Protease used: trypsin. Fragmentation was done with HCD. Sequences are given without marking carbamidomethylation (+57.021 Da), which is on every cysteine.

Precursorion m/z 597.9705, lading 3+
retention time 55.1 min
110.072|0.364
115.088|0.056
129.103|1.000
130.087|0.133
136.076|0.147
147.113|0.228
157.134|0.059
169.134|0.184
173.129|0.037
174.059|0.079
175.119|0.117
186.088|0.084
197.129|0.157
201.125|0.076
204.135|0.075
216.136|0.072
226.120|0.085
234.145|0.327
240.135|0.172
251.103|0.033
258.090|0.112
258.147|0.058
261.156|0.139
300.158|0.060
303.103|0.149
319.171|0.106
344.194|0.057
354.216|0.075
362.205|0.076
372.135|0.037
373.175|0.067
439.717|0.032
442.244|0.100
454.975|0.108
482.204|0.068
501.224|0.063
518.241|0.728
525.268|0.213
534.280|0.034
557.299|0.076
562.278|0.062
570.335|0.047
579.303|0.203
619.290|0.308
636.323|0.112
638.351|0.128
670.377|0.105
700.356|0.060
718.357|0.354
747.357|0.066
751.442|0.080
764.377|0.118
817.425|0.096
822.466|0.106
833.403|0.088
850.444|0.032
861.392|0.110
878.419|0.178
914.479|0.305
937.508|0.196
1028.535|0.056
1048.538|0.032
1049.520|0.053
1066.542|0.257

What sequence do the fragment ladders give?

Precursor neutral mass is 1790.890 Da (m/z 597.9705, charge state 3+).

y series | from C-terminus | start H2O + H+ (19.018):
y1 147.113: +128.095 = K
y2 261.156: +114.043 = N
y4 518.241: +257.085 = possibly C(+57.02) + P, or E + Q (order not shown)
y5 619.290: +101.049 = T
y6 718.357: +99.067 = V
y7 817.425: +99.068 = V
y8 914.479: +97.054 = P
Gap from the last y ion to MH+: 877.42 = an unread stretch

Beginning at a proton (1.007), read the b ions from the N-terminus:
b? 442.244: +441.237 = an unread stretch
b? 579.303: +137.059 = H
b? 636.323: +57.020 = G
b? 764.377: +128.054 = Q
b? 878.419: +114.042 = N

Reading, N- to C-terminus: (441.237 Da)HGQNPVVT(257.085 Da)NK (unresolved stretches are given as masses).

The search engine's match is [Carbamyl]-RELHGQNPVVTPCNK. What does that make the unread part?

441.237: [Carbamyl]-REL, 441.234 by calculation
257.085: PC[Carbamidomethyl], 257.083 by calculation
Peptide mass: 1790.885 Da (calculated).

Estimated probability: 0.99
Peak annotations: y1 (147.113), y2 (261.156), y4 (518.241), y5 (619.290), y6 (718.357), y7 (817.425), y8 (914.479), b3 (442.244), b4 (579.303), b5 (636.323), b6 (764.377), b7 (878.419), b7^2 (439.717), y1-H2O (129.103), y1-NH3 (130.087), b4-NH3 (562.278), b6-NH3 (747.357), b7-NH3 (861.392), int PV-CO (169.134), int VT-CO (173.129), int GQ (186.088), int PV (197.129), int VT (201.125), int PC (258.090), int PCN (372.135), imm(H) (110.072)